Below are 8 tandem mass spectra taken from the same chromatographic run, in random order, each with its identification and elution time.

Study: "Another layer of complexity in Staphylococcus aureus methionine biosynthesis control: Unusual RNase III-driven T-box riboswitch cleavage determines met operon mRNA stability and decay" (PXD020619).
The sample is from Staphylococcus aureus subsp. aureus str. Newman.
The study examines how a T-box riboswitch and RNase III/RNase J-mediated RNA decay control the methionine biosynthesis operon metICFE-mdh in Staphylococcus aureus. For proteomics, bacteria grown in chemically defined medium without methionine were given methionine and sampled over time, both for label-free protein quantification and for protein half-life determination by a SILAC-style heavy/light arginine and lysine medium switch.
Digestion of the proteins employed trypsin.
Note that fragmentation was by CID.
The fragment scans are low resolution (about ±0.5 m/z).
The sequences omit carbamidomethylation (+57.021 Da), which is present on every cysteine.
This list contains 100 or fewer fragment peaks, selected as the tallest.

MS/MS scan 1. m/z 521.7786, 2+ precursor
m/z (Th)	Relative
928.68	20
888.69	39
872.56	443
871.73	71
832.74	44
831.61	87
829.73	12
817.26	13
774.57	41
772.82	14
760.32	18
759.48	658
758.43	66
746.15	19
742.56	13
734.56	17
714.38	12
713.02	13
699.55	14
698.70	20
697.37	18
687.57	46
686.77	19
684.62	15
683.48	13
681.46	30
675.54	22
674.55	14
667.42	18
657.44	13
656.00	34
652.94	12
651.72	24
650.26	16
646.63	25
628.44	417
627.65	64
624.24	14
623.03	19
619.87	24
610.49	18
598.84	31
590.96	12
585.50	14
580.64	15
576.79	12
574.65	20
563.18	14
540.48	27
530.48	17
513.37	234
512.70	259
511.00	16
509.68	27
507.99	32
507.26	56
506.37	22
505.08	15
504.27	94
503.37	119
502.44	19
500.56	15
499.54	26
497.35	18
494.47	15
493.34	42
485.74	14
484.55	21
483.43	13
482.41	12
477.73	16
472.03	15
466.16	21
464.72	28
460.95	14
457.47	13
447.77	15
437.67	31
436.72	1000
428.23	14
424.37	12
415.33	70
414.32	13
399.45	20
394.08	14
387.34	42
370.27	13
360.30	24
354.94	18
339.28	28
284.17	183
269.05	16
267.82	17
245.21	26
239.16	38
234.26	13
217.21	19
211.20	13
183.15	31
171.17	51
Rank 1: GIIMDPFNK(+8.01)
Posterior probability: 0.99
Fragment matches: y7(2+) at 436.72 | y6 at 759.48 | y7 at 872.56 | y5 at 628.44 | prec-18(2+) at 512.70 | y4 at 513.37 | b3 at 284.17 | b4 at 415.33 | b2 at 171.17 | a4 at 387.34 | y8(2+) at 493.34 | b7 at 774.57 | y6 iso1 at 760.32
Recorded at 94.2 min

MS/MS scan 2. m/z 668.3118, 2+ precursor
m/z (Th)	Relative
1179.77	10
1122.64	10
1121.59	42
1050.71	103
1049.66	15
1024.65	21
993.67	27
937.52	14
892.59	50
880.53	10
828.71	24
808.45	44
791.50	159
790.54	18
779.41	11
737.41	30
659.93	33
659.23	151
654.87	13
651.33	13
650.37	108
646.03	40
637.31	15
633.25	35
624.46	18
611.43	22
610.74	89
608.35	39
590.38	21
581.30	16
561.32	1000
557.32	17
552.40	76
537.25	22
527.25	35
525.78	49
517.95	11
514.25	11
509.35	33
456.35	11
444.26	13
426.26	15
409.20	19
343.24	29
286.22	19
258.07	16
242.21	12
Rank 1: DVPSEAEAQSHR(+10.01)
Posterior probability: 0.99
Fragment matches: y10(2+) at 561.32 | y7-17 at 791.50 | prec-18(2+) at 659.23 | y11(2+) at 610.74 | y10-18(2+) at 552.40 | y7 at 808.45 | y10 at 1121.59 | y5 at 608.35 | y6 at 737.41 | y4 at 537.25 | y5-18 at 590.38 | y9 at 1024.65 | y10 iso1 at 1122.64
Recorded at 32.8 min

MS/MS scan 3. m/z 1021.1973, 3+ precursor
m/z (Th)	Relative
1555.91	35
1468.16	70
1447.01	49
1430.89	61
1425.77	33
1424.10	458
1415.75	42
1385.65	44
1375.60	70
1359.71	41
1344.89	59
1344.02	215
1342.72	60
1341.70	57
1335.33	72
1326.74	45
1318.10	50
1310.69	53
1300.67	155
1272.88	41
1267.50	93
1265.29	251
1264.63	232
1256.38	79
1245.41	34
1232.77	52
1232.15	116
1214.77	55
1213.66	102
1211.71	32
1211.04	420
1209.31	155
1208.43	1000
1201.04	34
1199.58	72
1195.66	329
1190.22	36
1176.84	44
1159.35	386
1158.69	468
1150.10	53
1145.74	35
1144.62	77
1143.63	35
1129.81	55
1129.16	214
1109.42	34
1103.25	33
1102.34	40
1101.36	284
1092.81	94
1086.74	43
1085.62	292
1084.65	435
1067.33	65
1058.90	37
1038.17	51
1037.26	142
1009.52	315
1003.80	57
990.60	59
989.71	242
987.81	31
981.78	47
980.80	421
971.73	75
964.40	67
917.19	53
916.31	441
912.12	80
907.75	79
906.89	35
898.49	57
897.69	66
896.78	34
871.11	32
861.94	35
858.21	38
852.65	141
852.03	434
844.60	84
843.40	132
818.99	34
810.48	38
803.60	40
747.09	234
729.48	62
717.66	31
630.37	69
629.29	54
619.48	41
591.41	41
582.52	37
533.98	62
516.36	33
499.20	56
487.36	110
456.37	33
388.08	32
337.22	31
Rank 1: QSCSAIVDQLEQPIR(+10.01)LEPMNTFPVIR(+10.01)
Posterior probability: 0.99
Fragment matches: y20(2+) at 1208.43 | y19(2+) at 1158.69 | y24(2+) at 1424.10 | y15(2+) at 916.31 | y9 at 1084.65 | y14(2+) at 852.03 | y16(2+) at 980.80 | b21(2+) at 1211.04 | y10-18 at 1195.66 | y9 iso1 at 1085.62 | y18(2+) at 1101.36 | b17(2+) at 989.71 | y12(2+) at 747.09 | y21(2+) at 1264.63 | y23(2+) at 1344.02 | y22(2+) at 1300.67 | y17(2+) at 1037.26 | y10 at 1213.66 | b12-18 at 1341.70 | y10 iso1 at 1214.77 | b6-18 at 629.29 | y11 at 1326.74 | b12 at 1359.71 | y13(2+) at 803.60
Recorded at 129.9 min

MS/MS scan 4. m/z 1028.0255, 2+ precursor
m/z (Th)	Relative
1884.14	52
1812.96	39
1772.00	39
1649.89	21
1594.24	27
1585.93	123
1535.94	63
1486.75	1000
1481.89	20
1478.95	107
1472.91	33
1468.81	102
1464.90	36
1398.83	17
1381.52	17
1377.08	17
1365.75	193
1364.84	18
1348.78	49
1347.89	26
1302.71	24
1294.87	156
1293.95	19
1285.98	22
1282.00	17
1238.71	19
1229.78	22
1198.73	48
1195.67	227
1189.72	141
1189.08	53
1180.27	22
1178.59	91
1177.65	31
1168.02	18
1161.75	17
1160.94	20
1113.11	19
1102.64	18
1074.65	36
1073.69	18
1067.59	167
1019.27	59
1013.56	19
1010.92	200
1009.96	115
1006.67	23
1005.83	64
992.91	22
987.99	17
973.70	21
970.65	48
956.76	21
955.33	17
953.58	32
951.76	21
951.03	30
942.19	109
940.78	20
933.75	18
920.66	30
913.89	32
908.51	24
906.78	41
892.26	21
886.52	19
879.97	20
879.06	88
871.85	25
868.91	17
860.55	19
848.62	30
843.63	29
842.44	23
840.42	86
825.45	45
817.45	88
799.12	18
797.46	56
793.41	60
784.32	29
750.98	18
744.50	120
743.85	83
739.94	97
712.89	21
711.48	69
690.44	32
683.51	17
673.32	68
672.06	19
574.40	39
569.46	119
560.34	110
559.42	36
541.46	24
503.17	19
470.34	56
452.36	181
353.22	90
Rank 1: QGIYDIAVQNIEHANYAK(+8.01)
Posterior probability: 0.99
Fragment matches: y10 at 1195.67 | y12 at 1365.75 | y9 at 1067.59 | y11 at 1294.87 | b7-17 at 744.50 | b5-17 at 560.34 | b17-18(2+) at 942.19 | y13 at 1478.95 | y13(2+) at 739.94 | y10-17 at 1178.59 | y15(2+) at 879.06 | y7 at 840.42 | y6 at 711.48 | b6-17 at 673.32 | b14-17 at 1535.94 | prec-18(2+) at 1019.27 | y14(2+) at 797.46 | y12-17 at 1348.78 | b9-18 at 970.65 | b11-17 at 1198.73 | y5 at 574.40 | b16-17 at 1812.96 | b5-18 at 559.42 | a10 at 1074.65 | b13-17 at 1464.90 | y8 at 953.58 | b6 at 690.44 | y10-18 at 1177.65 | b8-17 at 843.63 | y12-18 at 1347.89 | b8-18 at 842.44 | b15-17 at 1649.89 | b8 at 860.55 | b10 at 1102.64
Recorded at 106.5 min

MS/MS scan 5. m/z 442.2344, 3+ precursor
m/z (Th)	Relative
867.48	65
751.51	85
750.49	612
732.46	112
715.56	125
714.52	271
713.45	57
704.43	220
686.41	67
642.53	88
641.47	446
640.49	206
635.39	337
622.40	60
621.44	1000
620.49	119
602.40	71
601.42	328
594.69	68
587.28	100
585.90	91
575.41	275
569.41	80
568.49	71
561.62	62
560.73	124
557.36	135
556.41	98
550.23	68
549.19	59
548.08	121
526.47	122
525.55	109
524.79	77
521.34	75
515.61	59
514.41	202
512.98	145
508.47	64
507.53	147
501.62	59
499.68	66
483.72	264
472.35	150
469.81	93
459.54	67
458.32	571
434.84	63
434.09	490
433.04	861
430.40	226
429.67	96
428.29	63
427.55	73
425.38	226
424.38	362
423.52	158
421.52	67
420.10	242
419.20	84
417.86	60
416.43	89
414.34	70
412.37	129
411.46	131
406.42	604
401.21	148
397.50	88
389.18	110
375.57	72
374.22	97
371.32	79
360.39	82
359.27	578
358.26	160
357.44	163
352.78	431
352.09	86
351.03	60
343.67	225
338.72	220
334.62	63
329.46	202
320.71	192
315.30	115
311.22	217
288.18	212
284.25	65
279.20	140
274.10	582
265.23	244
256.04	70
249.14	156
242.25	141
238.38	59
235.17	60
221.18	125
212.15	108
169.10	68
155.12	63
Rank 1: K(+8.01)HDSVEYVFGK(+8.01)
Posterior probability: 0.99
Fragment matches: y5 at 621.44 | y6 at 750.49 | y3 at 359.27 | y4 at 458.32 | b6(2+) at 352.78 | b5 at 575.41 | b8(2+) at 483.72 | b6 at 704.43 | y5(2+) at 311.22 | b5(2+) at 288.18 | b9(2+) or b5-18 at 557.36 | y9(2+) at 526.47 | b3 at 389.18 | y2 at 212.15 | b10(2+) or y10-18(2+) at 585.90 | y6 iso1 at 751.51 | y3 iso1 at 360.39 | b3-18 at 371.32 | b6-18 at 686.41 | b7 at 867.48 | y1 at 155.12 | y5 iso1 at 622.40
Recorded at 43.9 min

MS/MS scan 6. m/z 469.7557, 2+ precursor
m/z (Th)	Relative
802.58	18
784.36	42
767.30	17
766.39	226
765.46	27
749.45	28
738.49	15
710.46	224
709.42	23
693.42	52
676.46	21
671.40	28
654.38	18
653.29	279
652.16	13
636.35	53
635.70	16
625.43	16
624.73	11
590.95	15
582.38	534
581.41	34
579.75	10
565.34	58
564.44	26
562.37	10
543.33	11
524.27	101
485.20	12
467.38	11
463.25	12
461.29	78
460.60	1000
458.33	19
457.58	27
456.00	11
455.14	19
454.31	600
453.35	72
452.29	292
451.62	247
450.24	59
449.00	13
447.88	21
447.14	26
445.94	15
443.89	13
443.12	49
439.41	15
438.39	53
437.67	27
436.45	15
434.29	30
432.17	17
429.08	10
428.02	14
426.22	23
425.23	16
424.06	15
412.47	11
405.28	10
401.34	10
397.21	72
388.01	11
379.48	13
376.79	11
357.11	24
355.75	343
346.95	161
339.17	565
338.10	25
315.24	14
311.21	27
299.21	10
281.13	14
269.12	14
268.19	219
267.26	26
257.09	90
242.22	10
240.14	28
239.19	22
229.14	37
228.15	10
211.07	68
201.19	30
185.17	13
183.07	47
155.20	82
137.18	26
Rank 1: EVQQGEIK(+8.01)
Posterior probability: 0.99
Fragment matches: prec-18(2+) at 460.60 | y4 at 454.31 | b3-18 at 339.17 | y5 at 582.38 | y6(2+) at 355.75 | b6-18 at 653.29 | b7-18 at 766.39 | y6 at 710.46 | y2 at 268.19 | y6-18(2+) at 346.95 | b5-18 at 524.27 | y1 at 155.20 | y3 at 397.21 | b2-18 at 211.07 | y5-17 at 565.34 | y6-17 at 693.42 | b7 at 784.36 | b2 at 229.14 | a2 at 201.19 | b6 at 671.40 | y1-18 at 137.18 | y5-18 at 564.44 | b3 at 357.11 | y4 iso1 at 455.14 | b7-18 iso1 at 767.30
Recorded at 21.5 min

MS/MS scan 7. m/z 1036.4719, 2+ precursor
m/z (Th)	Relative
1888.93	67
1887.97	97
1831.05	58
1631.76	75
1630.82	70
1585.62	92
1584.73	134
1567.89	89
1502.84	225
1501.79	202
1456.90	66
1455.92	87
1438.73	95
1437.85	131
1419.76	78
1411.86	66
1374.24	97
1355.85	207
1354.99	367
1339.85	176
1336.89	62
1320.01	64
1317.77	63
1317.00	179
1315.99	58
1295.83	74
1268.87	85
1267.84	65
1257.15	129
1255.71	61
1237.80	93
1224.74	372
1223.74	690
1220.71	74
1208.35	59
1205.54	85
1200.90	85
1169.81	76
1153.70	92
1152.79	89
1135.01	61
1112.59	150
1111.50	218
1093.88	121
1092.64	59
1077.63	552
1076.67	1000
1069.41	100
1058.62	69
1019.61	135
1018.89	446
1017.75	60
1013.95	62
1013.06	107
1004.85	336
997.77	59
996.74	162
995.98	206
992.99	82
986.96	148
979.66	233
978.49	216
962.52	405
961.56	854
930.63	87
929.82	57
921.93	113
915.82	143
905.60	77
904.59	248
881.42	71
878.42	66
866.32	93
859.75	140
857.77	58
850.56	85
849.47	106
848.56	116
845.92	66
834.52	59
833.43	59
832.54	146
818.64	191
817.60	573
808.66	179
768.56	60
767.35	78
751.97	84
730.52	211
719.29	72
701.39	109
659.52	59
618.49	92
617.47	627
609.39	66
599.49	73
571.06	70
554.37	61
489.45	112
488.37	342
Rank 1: VLDNEM(+15.99)MFDGSSIEGFVR(+10.01)
Posterior probability: 0.95
Fragment matches: y10 at 1076.67 | y9 at 961.56 | y11 at 1223.74 | y5 at 617.47 | y7 at 817.60 | y10 iso1 at 1077.63 | y9 iso1 at 962.52 | y11 iso1 at 1224.74 | y12 at 1354.99 | y4 at 488.37 | y8 at 904.59 | y13 iso1 at 1502.84 | b9 at 1111.50 | b8-18 at 978.49 | y6 at 730.52 | y12 iso1 at 1355.85 | y13 at 1501.79 | y7 iso1 at 818.64 | b9 iso1 at 1112.59 | y17(2+) at 986.96 | b7-17 at 832.54 | b14 at 1584.73 | y4 iso1 at 489.45 | b6-17 at 701.39 | b7 at 849.47 | b17 at 1887.97 | b14 iso1 at 1585.62 | y5 iso1 at 618.49 | y16(2+) at 930.63 | y8 iso1 at 905.60 | y14 iso1 at 1631.76 | y5-18 at 599.49 | y14 at 1630.82 | y10-18 at 1058.62 | b17 iso1 at 1888.93 | b5-17 at 554.37 | b11 at 1255.71 | b7-17 iso1 at 833.43
Recorded at 121.7 min

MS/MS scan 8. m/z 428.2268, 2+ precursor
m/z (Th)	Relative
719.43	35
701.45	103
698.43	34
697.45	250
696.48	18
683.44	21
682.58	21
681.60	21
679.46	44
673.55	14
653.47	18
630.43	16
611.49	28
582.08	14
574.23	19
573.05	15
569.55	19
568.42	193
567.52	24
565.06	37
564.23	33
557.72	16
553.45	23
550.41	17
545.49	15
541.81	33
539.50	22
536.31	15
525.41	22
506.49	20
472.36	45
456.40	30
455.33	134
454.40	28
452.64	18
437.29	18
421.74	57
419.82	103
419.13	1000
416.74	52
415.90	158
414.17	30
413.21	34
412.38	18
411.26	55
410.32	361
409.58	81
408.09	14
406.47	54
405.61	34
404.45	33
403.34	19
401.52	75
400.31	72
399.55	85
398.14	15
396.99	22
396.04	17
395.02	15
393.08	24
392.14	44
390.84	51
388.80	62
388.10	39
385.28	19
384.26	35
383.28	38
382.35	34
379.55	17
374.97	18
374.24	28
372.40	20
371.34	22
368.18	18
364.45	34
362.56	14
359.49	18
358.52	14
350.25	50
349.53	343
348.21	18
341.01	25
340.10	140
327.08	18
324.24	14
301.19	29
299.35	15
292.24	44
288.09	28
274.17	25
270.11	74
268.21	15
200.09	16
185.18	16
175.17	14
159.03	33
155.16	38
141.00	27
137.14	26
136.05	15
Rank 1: GTELYHK(+8.01)
Posterior probability: 0.99
Fragment matches: prec-18(2+) at 419.13 | y5(2+) at 349.53 | y5 at 697.45 | y4 at 568.42 | y3 at 455.33 | b6 at 701.45 | b3-18 at 270.11 | y2 at 292.24 | y5-18 at 679.46 | b4-18 at 383.28 | y1 at 155.16 | y5 iso1 at 698.43 | y3 iso1 at 456.40 | b3 at 288.09 | y1-18 at 137.14 | b6-18 at 683.44 | y4 iso1 at 569.55
Recorded at 19.3 min